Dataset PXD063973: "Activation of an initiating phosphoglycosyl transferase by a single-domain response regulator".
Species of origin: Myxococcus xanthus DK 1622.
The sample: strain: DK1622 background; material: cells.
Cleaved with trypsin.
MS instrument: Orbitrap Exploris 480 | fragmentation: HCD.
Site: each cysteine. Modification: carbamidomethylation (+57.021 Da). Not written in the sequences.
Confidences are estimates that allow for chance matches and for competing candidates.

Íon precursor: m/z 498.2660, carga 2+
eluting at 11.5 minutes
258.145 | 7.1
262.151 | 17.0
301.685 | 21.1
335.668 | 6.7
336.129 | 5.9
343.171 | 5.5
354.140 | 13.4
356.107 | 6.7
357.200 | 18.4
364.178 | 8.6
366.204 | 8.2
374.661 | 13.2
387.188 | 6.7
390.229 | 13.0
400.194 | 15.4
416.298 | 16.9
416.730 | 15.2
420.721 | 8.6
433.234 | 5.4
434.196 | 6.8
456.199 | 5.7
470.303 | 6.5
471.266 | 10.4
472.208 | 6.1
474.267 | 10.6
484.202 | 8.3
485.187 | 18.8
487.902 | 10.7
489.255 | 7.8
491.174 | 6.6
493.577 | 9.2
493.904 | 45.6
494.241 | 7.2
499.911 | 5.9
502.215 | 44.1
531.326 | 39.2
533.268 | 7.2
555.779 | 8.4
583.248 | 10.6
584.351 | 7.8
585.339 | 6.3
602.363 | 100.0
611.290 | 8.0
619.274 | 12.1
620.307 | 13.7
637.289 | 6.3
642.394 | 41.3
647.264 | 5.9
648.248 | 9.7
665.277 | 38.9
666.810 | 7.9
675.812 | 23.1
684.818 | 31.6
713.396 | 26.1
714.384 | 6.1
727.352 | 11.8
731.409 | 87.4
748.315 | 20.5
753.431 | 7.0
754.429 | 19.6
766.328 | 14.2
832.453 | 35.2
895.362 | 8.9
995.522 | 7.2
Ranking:
- YTEADRLK, good
Modifications: none
Theoretical neutral mass: 994.5084 Da
Explained intensity: 39%
Bonds covered: 5 of 7
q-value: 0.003
From protein: LarA-like N-terminal domain-containing protein (MXAN_1529, Q1DC42)
Residues: 287-294
Protein's organism: Myxococcus xanthus
Measured neutral mass: 994.517 Da
Residues the ladder does not order: R6-K8
Peak identities:
258.145 | 7.1 unknown
262.151 | 17.0 unknown
301.685 | 21.1 y5^2
335.668 | 6.7 unknown
336.129 | 5.9 unknown
343.171 | 5.5 internal ADR
354.140 | 13.4 unknown
356.107 | 6.7 unknown
357.200 | 18.4 y6-18^2
364.178 | 8.6 unknown
366.204 | 8.2 y6^2
374.661 | 13.2 unknown
387.188 | 6.7 unknown
390.229 | 13.0 unknown
400.194 | 15.4 unknown
416.298 | 16.9 y3
416.730 | 15.2 y7^2
420.721 | 8.6 unknown
433.234 | 5.4 unknown
434.196 | 6.8 unknown
456.199 | 5.7 unknown
470.303 | 6.5 unknown
471.266 | 10.4 unknown
472.208 | 6.1 unknown
474.267 | 10.6 unknown
484.202 | 8.3 unknown
485.187 | 18.8 unknown
487.902 | 10.7 unknown
489.255 | 7.8 precursor-18^2
491.174 | 6.6 unknown
493.577 | 9.2 unknown
493.904 | 45.6 unknown
494.241 | 7.2 unknown
499.911 | 5.9 unknown
502.215 | 44.1 unknown
531.326 | 39.2 y4
533.268 | 7.2 unknown
555.779 | 8.4 unknown
583.248 | 10.6 unknown
584.351 | 7.8 y5-18
585.339 | 6.3 y5-17
602.363 | 100.0 y5
611.290 | 8.0 unknown
619.274 | 12.1 unknown
620.307 | 13.7 unknown
637.289 | 6.3 unknown
642.394 | 41.3 unknown
647.264 | 5.9 unknown
648.248 | 9.7 unknown
665.277 | 38.9 unknown
666.810 | 7.9 unknown
675.812 | 23.1 unknown
684.818 | 31.6 unknown
713.396 | 26.1 y6-18
714.384 | 6.1 y6-17
727.352 | 11.8 unknown
731.409 | 87.4 y6
748.315 | 20.5 unknown
753.431 | 7.0 unknown
754.429 | 19.6 unknown
766.328 | 14.2 unknown
832.453 | 35.2 y7
895.362 | 8.9 unknown
995.522 | 7.2 precursor